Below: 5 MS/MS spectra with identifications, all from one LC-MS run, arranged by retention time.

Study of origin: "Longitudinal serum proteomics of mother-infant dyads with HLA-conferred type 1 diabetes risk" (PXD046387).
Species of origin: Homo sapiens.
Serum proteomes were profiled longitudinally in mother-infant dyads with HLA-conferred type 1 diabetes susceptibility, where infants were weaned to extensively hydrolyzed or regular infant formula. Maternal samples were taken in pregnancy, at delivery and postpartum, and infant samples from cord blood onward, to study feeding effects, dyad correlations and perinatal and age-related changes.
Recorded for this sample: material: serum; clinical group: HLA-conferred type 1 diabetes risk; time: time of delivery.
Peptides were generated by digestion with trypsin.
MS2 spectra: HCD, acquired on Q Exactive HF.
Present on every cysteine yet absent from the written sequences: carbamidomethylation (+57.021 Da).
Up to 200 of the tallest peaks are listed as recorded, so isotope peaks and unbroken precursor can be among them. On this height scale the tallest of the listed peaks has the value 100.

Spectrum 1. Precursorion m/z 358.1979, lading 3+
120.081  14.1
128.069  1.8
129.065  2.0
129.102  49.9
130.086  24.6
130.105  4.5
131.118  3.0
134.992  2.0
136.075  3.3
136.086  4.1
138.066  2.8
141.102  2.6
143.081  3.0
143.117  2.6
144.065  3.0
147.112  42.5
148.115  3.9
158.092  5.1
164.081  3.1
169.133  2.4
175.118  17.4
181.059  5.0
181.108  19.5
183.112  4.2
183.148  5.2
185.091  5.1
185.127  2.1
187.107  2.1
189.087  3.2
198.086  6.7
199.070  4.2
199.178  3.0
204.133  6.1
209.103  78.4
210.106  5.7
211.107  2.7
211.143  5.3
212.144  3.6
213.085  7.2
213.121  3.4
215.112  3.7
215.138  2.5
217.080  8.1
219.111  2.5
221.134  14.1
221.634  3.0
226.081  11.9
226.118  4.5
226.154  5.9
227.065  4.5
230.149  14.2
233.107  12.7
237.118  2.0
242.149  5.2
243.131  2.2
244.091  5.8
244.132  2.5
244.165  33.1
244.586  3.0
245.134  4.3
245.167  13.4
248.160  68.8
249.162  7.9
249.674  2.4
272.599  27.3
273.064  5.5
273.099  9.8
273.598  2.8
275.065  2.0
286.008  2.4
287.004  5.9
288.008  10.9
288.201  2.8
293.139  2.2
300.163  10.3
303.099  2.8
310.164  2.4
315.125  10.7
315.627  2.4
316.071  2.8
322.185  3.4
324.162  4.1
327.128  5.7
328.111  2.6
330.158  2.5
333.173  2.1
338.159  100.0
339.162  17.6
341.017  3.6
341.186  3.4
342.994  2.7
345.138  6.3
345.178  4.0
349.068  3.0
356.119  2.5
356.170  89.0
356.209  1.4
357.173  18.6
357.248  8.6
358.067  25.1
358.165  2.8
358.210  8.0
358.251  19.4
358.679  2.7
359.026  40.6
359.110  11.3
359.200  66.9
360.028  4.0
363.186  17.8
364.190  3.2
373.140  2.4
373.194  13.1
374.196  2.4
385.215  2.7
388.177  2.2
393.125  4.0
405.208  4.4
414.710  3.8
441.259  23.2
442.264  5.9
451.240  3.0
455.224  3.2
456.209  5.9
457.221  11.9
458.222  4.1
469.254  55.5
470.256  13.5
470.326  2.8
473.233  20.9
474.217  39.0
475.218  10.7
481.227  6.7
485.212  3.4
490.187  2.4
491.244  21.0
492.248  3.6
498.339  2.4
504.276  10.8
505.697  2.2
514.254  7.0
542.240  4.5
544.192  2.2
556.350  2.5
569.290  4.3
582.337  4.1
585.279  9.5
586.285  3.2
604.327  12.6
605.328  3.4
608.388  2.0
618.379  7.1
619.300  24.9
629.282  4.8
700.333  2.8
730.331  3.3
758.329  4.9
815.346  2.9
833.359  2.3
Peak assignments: 147.112 y1 +K, 248.160 y2 +T, 363.186 y3 +D, 491.244 y4 +Q, 604.327 y5 +L, 209.103 b2 +HA, 356.170 b3 +F, 469.254 b4 +I, 582.337 b5 +L, 129.102 y1-H2O, 130.086 y1-NH3, 230.149 y2-H2O, 345.178 y3-H2O, 473.233 y4-H2O, 474.217 y4-NH3, 237.118 y4-H2O++, 338.159 b3-H2O, 451.240 b4-H2O, 455.224 b8-NH3++, 181.108 a2, 441.259 a4, 189.087 int. DT-CO, 199.070 int. DT-H2O, 217.080 int. DT, 219.111 int. AF, 242.149 int. LQ, 244.091 int. QD, 327.128 int. QDT-H2O, 345.138 int. QDT, 357.173 int. LQD, 458.222 int. LQDT, 470.256 int. ILQD, 120.081 F immonium, 130.105 y1-H2O iso1, 148.115 y1 iso1, 210.106 b2 iso1, 249.162 y2 iso1, 339.162 b3-H2O iso1, 364.190 y3 iso1, 442.264 a4 iso1, 475.218 y4-NH3 iso1, 492.248 y4 iso1, 605.328 y5 iso1
Peptide call: HAFILQDTK (prob. 99%)
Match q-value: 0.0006
Species: Homo sapiens
Residues whose order the peaks leave open: H1-A2

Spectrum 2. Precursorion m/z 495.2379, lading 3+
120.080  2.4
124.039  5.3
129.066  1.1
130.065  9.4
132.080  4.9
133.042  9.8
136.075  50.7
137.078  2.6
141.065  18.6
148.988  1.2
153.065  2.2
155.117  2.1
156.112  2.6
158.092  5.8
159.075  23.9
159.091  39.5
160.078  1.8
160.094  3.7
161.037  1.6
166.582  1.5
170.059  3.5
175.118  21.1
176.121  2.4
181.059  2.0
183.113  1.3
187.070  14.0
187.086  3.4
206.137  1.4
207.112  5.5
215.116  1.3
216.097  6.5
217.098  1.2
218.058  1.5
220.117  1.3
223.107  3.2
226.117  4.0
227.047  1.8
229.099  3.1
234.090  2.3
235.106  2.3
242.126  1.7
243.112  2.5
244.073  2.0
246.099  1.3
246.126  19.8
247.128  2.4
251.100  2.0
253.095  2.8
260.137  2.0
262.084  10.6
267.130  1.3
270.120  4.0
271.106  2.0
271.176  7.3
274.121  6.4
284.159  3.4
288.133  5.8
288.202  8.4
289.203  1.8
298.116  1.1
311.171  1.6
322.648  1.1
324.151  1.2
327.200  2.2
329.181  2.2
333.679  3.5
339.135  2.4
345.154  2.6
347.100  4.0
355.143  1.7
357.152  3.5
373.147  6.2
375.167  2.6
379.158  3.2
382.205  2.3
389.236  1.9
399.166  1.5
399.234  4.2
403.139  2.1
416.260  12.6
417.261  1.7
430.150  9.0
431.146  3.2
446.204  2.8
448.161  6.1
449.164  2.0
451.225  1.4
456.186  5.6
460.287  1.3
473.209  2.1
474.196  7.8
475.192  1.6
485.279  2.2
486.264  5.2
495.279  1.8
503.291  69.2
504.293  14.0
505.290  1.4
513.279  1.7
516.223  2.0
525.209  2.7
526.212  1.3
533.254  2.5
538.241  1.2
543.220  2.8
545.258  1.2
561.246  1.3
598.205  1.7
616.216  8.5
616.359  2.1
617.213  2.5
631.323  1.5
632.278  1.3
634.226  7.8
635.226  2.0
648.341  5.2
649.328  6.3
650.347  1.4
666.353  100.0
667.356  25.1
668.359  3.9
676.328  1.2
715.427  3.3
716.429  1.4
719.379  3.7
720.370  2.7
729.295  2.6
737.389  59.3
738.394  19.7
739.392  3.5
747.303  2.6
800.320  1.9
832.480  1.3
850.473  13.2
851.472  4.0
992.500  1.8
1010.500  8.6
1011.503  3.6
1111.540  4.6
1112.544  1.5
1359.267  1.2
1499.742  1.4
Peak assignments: 175.118 y1 +R, 288.202 y2 +L, 416.260 y3 +Q, 503.291 y4 +S, 666.353 y5 +Y, 333.679 y5++, 737.389 y6 +A, 850.473 y7 +I, 1010.500 y8 +C, 1111.540 y9 +T, 187.070 b2 +GE, 373.147 b3 +W, 474.196 b4 +T, 634.226 b5 +C, 747.303 b6 +I, 158.092 y1-NH3, 271.176 y2-NH3, 399.234 y3-NH3, 485.279 y4-H2O, 486.264 y4-NH3, 648.341 y5-H2O, 719.379 y6-H2O, 720.370 y6-NH3, 992.500 y8-H2O, 355.143 b3-H2O, 456.186 b4-H2O, 616.216 b5-H2O, 729.295 b6-H2O, 159.075 a2, 345.154 a3, 446.204 a4, 207.112 int. AY-CO, 216.097 int. SQ, 223.107 int. YS-CO, 234.090 int. TC-CO, 235.106 int. AY, 244.073 int. TC-H2O, 246.126 int. CI-CO, 251.100 int. YS, 260.137 int. WT-CO, 262.084 int. TC, 270.120 int. WT-H2O, 274.121 int. CI, 288.133 int. WT, 311.171 int. SQL-H2O, 329.181 int. SQL, 375.167 int. TCI, 379.158 int. YSQ, 430.150 int. WTC-H2O, 448.161 int. WTC, 561.246 int. WTCI, 133.042 C(cam) immonium, 136.075 Y immonium, 159.091 W immonium, 137.078 Y immonium iso1, 160.078 a2 iso1, 160.094 W immonium iso1, 176.121 y1 iso1, 217.098 int. SQ iso1, 247.128 int. CI-CO iso1, 289.203 y2 iso1, 417.261 y3 iso1, 449.164 int. WTC iso1, 504.293 y4 iso1, 617.213 b5-H2O iso1, 635.226 b5 iso1, 667.356 y5 iso1, 668.359 y5 iso2, 738.394 y6 iso1, 739.392 y6 iso2, 851.472 y7 iso1, 1011.503 y8 iso1, 1112.544 y9 iso1
Peptide call: GEWTCIAYSQLR (prob. 99%)
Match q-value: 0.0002
Species: Homo sapiens
Residues whose order the peaks leave open: G1-E2

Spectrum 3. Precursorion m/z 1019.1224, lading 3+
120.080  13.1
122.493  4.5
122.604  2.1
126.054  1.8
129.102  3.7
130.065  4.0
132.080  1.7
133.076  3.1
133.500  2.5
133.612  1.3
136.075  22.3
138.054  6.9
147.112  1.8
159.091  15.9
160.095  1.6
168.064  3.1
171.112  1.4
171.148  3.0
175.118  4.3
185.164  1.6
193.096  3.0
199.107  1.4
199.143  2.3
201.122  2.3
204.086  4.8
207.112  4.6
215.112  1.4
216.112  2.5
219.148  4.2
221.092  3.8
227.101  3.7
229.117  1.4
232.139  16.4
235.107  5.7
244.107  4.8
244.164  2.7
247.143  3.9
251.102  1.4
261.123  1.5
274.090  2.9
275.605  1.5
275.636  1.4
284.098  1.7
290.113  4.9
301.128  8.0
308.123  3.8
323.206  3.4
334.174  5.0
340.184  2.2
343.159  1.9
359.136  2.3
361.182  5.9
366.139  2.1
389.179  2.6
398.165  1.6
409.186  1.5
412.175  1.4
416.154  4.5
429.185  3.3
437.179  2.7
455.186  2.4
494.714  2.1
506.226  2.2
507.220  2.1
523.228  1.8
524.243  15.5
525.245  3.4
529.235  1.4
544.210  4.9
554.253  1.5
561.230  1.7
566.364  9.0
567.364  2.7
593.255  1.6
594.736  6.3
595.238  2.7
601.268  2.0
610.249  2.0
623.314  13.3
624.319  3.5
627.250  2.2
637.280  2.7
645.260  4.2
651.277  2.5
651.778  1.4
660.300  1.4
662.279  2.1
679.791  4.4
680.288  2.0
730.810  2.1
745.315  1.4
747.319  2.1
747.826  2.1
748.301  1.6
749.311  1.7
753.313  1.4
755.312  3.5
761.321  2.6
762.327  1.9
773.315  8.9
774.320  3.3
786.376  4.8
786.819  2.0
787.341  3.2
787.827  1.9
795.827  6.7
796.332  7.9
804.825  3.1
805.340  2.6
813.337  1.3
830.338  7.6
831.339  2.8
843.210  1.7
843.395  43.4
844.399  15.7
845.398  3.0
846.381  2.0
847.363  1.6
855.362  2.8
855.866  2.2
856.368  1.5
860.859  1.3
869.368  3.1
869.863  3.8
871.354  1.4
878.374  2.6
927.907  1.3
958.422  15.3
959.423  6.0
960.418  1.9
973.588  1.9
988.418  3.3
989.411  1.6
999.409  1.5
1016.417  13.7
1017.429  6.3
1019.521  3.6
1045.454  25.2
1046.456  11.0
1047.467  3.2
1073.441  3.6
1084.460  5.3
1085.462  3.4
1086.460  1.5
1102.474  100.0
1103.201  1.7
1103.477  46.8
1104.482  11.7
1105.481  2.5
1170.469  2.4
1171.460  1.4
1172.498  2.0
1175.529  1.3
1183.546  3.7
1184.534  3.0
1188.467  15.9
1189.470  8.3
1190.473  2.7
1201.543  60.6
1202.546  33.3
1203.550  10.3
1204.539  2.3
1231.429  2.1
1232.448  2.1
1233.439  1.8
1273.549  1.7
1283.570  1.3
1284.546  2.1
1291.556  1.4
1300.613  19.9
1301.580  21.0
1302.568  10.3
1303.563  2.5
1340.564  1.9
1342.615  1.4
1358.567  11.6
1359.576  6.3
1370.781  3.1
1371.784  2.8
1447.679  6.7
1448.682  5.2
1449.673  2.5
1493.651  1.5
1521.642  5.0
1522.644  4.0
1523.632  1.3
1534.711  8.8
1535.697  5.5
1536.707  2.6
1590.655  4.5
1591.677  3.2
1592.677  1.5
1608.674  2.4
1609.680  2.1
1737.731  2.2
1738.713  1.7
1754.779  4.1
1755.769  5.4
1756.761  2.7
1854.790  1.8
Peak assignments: 175.118 y1 +R, 232.139 y2 +G, 361.182 y3 +E, 524.243 y4 +Y, 623.314 y5 +V, 786.376 y6 +Y, 843.395 y7 +G, 958.422 y8 +D, 1045.454 y9 +S, 523.228 y9++, 1102.474 y10 +G, 1201.543 y11 +V, 601.268 y11++, 1300.613 y12 +V, 1447.679 y13 +F, 1534.711 y14 +S, 1754.779 y16 +GY, 301.128 b2 +YH, 429.185 b3 +Q, 544.210 b4 +D, 645.260 b5 +T, 773.315 b6 +Q, 830.338 b7 +G, 1016.417 b8 +W, 1073.441 b9 +G, 1188.467 b10 +D, 594.736 b10++, 651.277 b11++ +I, 1358.567 b12 +G, 679.791 b12++, 1521.642 b13 +Y, 761.321 b13++, 1608.674 b14 +S, 878.374 b15++ +F, 1854.790 b16 +V, 927.907 b16++, 215.112 y2-NH3, 506.226 y4-H2O, 507.220 y4-NH3, 1084.460 y10-H2O, 1183.546 y11-H2O, 1283.570 y12-NH3, 627.250 b5-H2O, 755.312 b6-H2O, 1170.469 b10-H2O, 1340.564 b12-H2O, 1590.655 b14-H2O, 795.827 b14-H2O++, 796.332 b14-NH3++, 1737.731 b15-H2O, 1738.713 b15-NH3, 869.368 b15-H2O++, 869.863 b15-NH3++, 988.418 a8, 171.112 int. IG, 171.148 int. VV-CO, 193.096 int. GY-CO, 199.143 int. VV, 201.122 int. DI-CO, 207.112 int. SF-CO, 216.112 int. GW-CO, 219.148 int. FV-CO, 221.092 int. GY, 229.117 int. DI, 235.107 int. SF, 244.107 int. GW, 247.143 int. FV, 251.102 int. YS, 290.113 int. GYS-H2O, 308.123 int. GYS, 334.174 int. IGY, 343.159 int. GDIG, 359.136 int. WGD, 416.154 int. GWGD, 120.080 F immonium, 136.075 Y immonium, 159.091 W immonium, 160.095 W immonium iso1, 525.245 y4 iso1, 595.238 b10++ iso1, 624.319 y5 iso1, 651.778 b11++ iso1, 680.288 b12++ iso1, 774.320 b6 iso1, 831.339 b7 iso1, 844.399 y7 iso1, 845.398 y7 iso2, 959.423 y8 iso1, 1017.429 b8 iso1, 1046.456 y9 iso1, 1047.467 y9 iso2, 1085.462 y10-H2O iso1, 1086.460 y10-H2O iso2, 1103.477 y10 iso1, 1104.482 y10 iso2, 1105.481 y10 iso3, 1189.470 b10 iso1, 1190.473 b10 iso2, 1202.546 y11 iso1, 1203.550 y11 iso2, 1359.576 b12 iso1, 1448.682 y13 iso1, 1449.673 y13 iso2, 1522.644 b13 iso1, 1609.680 b14 iso1, 1755.769 y16 iso1, 1756.761 y16 iso2
Peptide call: YHQDTQGWGDIGYSFVVGSDGYVYEGR (prob. 99%)
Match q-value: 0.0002
Species: Homo sapiens
Residues whose order the peaks leave open: Y1-H2

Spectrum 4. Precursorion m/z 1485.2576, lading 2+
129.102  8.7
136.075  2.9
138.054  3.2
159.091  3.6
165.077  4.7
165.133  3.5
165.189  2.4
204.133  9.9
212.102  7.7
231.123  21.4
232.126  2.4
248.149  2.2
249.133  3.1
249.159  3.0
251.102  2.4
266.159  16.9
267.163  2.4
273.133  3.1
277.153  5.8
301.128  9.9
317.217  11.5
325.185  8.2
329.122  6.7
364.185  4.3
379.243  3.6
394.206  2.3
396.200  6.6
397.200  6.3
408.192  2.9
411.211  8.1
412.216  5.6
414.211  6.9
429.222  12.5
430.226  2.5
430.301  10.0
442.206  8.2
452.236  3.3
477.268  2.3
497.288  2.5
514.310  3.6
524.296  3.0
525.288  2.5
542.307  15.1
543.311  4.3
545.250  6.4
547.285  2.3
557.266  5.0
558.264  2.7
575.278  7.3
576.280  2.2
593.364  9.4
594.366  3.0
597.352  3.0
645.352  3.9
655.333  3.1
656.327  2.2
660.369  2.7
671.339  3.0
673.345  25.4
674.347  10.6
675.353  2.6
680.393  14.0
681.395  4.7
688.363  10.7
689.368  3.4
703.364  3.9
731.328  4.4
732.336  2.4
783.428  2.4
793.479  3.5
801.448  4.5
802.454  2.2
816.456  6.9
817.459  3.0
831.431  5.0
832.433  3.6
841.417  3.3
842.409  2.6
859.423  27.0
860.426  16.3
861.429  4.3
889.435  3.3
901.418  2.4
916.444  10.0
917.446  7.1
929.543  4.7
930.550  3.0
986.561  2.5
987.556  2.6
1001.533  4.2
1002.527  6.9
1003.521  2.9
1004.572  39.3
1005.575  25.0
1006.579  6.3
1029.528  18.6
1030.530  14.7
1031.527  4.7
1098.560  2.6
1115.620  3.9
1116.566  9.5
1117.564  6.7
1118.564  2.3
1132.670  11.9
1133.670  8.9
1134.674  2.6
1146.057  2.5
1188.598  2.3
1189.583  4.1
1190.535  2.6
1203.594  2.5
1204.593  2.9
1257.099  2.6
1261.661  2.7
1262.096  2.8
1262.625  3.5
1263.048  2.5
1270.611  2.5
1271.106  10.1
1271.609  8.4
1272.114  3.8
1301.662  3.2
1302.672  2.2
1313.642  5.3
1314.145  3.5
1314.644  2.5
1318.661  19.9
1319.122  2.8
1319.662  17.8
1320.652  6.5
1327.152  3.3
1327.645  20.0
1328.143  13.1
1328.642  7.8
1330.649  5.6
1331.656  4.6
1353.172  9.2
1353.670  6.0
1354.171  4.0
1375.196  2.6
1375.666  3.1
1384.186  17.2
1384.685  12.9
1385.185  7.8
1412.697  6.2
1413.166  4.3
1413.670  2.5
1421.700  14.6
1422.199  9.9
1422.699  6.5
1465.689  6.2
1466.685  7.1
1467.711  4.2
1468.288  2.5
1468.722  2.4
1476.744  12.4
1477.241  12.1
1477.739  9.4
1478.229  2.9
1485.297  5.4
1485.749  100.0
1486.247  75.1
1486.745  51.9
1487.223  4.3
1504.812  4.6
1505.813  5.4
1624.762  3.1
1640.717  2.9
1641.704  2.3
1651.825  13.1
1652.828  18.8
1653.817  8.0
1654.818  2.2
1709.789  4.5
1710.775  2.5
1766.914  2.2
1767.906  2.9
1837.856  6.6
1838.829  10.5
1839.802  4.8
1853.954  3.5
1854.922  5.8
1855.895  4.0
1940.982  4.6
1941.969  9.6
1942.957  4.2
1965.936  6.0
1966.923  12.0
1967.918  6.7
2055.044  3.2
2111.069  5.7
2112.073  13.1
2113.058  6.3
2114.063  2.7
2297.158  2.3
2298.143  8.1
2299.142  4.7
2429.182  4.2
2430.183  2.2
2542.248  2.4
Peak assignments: 204.133 y2 +GK, 317.217 y3 +I, 430.301 y4 +I, 593.364 y5 +Y, 680.393 y6 +S, 793.479 y7 +L, 1004.572 y9 +PN, 1132.670 y10 +K, 1504.812 y13 +WGE, 1766.914 y15 +DF, 1853.954 y16 +S, 1940.982 y17 +S, 2111.069 y19 +GL, 2297.158 y20 +W, 266.159 b2 +KH, 429.222 b3 +Y, 542.307 b4 +L, 673.345 b5 +M, 859.423 b6 +W, 916.444 b7 +G, 1029.528 b8 +L, 1116.566 b9 +S, 1203.594 b10 +S, 1465.689 b12 +DF, 1965.936 b16, 1270.611 b21++, 1327.152 b22++ +I, 129.102 y1-H2O, 986.561 y9-H2O, 987.556 y9-NH3, 1262.625 y22-NH3++, 1412.697 y24-NH3++, 248.149 b2-H2O, 249.133 b2-NH3, 411.211 b3-H2O, 524.296 b4-H2O, 655.333 b5-H2O, 656.327 b5-NH3, 841.417 b6-H2O, 842.409 b6-NH3, 1098.560 b9-H2O, 1262.096 b21-NH3++, 514.310 a4, 645.352 a5, 831.431 a6, 1001.533 a8, 1476.744 p-NH3++, 212.102 int. PN, 249.159 int. YL-CO, 251.102 int. SY, 273.133 int. HY-CO, 277.153 int. YL, 301.128 int. HY, 325.185 int. PNL, 364.185 int. LSY, 408.192 int. YLM, 412.216 int. GEKP, 414.211 int. HYL, 477.268 int. LSYI, 545.250 int. HYLM, 575.278 int. PNLSY, 688.363 int. PNLSYI, 136.075 Y immonium, 159.091 W immonium, 267.163 b2 iso1, 430.226 b3 iso1, 543.311 b4 iso1, 576.280 int. PNLSY iso1, 594.366 y5 iso1, 674.347 b5 iso1, 675.353 b5 iso2, 681.395 y6 iso1, 689.368 int. PNLSYI iso1, 832.433 a6 iso1, 860.426 b6 iso1, 861.429 b6 iso2, 917.446 b7 iso1, 1005.575 y9 iso1, 1006.579 y9 iso2, 1030.530 b8 iso1, 1031.527 b8 iso2, 1117.564 b9 iso1, 1118.564 b9 iso2, 1133.670 y10 iso1, 1134.674 y10 iso2, 1204.593 b10 iso1, 1466.685 b12 iso1, 1477.241 p-NH3++ iso1, 1477.739 p-NH3++ iso2, 1478.229 p-NH3++ iso3, 1505.813 y13 iso1, 1767.906 y15 iso1, 1941.969 y17 iso1, 1942.957 y17 iso2, 1966.923 b16 iso1, 1967.918 b16 iso2, 2112.073 y19 iso1
Peptide call: KHYLMWGLSSDFWGEKPNLSYIIGK (prob. 98%)
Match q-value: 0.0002
Species: Homo sapiens
Residues whose order the peaks leave open: K1-H2, D11-F12, W13-E15, P17-N18, G24-K25

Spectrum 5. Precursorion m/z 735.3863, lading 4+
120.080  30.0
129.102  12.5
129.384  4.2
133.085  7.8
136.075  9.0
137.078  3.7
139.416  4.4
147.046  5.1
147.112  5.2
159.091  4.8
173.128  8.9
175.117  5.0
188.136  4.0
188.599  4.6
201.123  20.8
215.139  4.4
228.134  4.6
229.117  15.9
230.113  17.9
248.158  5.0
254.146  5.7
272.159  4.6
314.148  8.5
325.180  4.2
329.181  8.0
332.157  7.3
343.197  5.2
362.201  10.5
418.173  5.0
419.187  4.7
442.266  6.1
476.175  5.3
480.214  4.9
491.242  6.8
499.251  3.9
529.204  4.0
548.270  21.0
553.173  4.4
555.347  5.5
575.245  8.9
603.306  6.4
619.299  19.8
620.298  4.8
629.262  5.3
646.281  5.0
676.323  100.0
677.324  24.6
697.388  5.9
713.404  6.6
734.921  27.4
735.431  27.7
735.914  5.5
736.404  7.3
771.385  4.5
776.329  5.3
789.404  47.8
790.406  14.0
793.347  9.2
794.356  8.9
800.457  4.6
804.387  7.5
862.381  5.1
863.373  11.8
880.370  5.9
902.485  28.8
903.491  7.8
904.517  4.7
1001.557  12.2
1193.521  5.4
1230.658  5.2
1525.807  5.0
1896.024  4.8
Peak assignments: 147.112 y1 +K, 248.158 y2 +T, 362.201 y3 +N, 491.242 y4 +E, 619.299 y6 +AG, 676.323 y7 +G, 789.404 y8 +L, 902.485 y9 +L, 1001.557 y10 +V, 1230.658 y12 +TQ, 229.117 b2 +VE, 575.245 b5 +TNM, 646.281 b6 +A, 793.347 b7 +F, 129.102 y1-H2O, 776.329 b7-NH3, 1193.521 b11-H2O, 201.123 a2, 215.139 int. LT, 228.134 int. QV, 230.113 int. TQ, 254.146 int. SIA-H2O, 272.159 int. SIA, 314.148 int. FSP-H2O, 329.181 int. TQV, 332.157 int. FSP, 343.197 int. LTQ, 418.173 int. TNMA, 419.187 int. SPFS, 442.266 int. LTQV, 476.175 int. ETNM, 603.306 int. PFSIAS, 120.080 F immonium, 620.298 y6 iso1, 677.324 y7 iso1, 790.406 y8 iso1, 794.356 b7 iso1, 903.491 y9 iso1
Peptide call: VETNMAFSPFSIASLLTQVLLGAGENTK (prob. 99%)
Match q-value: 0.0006
Species: Homo sapiens
Residues whose order the peaks leave open: V1-E2, T3-M5, S8-L16, T17-Q18, A23-G24